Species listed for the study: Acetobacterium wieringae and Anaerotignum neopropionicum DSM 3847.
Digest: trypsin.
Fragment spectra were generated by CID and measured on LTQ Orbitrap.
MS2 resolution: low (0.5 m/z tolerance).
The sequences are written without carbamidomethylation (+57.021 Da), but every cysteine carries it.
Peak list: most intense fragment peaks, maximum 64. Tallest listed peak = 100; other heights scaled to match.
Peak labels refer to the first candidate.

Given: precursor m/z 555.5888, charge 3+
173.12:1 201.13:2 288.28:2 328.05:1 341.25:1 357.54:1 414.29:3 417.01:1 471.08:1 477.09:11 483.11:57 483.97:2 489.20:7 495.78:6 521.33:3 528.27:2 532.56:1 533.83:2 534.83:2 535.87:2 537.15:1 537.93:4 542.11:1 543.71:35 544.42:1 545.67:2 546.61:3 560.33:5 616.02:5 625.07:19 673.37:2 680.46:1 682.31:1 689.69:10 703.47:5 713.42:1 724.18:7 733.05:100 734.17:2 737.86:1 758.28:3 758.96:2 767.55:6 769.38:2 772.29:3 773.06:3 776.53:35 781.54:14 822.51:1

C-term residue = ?
Arginine, i.e. R.

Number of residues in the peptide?
14 residues in total.

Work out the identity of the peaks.
733.05 y12²⁺; 483.11 y12-H2O³⁺; 776.53 y13²⁺; 625.07 y10²⁺; 477.09 b8²⁺; 689.69 y11²⁺; 489.20 y4; 495.78 y8²⁺; 560.33 y9²⁺; 414.29 y7²⁺; 201.13 b2; 288.28 b3

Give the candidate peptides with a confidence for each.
{"LSSEEEYNSHNTVR": "99%"}

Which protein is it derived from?
UDP-glucose 4-epimerase (FXB42_16070, A0A5D0WIC9, Acetobacterium wieringae), residues 301 to 314.